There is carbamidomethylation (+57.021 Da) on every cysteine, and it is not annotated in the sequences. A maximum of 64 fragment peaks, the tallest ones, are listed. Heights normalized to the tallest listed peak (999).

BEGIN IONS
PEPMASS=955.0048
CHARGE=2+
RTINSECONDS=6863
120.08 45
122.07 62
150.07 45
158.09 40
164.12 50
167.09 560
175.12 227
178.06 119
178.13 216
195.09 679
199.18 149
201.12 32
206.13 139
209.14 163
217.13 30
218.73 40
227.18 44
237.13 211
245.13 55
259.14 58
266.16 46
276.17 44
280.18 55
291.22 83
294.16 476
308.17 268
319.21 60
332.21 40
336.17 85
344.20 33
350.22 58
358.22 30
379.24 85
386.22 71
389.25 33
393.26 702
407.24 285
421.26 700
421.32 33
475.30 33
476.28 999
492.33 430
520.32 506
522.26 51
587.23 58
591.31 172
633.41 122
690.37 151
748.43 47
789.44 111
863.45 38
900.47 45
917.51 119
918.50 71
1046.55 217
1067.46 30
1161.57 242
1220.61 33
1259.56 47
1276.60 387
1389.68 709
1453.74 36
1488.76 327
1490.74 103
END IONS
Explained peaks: [(175.12, "y1"), (276.17, "y2"), (389.25, "y3"), (476.28, "y4"), (591.31, "y5"), (690.37, "y6"), (789.44, "y7"), (917.51, "y8"), (1046.55, "y9"), (1161.57, "y10"), (1276.60, "y11"), (1389.68, "y12"), (1488.76, "y13"), (227.18, "b2"), (421.26, "b4"), (520.32, "b5"), (633.41, "b6"), (748.43, "b7"), (863.45, "b8"), (158.09, "y1-NH3"), (259.14, "y2-NH3"), (900.47, "y8-NH3"), (1259.56, "y11-NH3"), (199.18, "a2"), (393.26, "a4"), (492.33, "a5"), (167.09, "internal GH-CO"), (195.09, "internal GH"), (201.12, "internal SL"), (209.14, "internal HV-CO"), (237.13, "internal HV"), (294.16, "internal GHV"), (308.17, "internal LGH"), (350.22, "internal HVI"), (407.24, "internal LGHV")]
Peptide candidates: {"LLGHVIDDEQVVDSLTR": 0.99}
PTMs: none; Calculated monoisotopic mass: 1907.9953 Da; Precursor error: -0.1 ppm; Share of listed intensity explained: 84%; Bonds covered: 14 of 16; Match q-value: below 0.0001; Observed mass: 1907.995 Da; Stretches of unproven order: G3-H4

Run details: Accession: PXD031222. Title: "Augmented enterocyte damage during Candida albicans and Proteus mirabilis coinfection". The study's record names Candida albicans and Proteus mirabilis HI4320. Sample conditions: strain: HI4320; medium: KBM cell culture medium; treatment: none (unconditioned medium); time: 5 h. The proteins had been digested by trypsin. The instrument used was Q Exactive HF.